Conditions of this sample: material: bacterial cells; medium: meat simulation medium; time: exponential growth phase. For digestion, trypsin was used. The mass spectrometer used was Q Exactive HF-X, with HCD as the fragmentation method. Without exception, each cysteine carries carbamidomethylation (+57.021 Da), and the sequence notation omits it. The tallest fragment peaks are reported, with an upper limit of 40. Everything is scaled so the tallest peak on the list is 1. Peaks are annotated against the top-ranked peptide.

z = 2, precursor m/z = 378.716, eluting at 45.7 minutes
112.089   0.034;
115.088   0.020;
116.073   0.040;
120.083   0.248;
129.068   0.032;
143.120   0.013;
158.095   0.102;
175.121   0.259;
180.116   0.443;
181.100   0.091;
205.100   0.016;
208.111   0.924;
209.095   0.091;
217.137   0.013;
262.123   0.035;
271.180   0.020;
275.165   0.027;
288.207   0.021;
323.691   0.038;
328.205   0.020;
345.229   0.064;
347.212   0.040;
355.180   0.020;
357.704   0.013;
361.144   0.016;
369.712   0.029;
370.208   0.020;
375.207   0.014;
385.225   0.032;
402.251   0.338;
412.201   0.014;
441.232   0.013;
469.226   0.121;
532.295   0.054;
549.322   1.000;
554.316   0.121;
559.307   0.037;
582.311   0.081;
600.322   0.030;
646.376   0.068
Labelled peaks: none made
Sequence: unidentified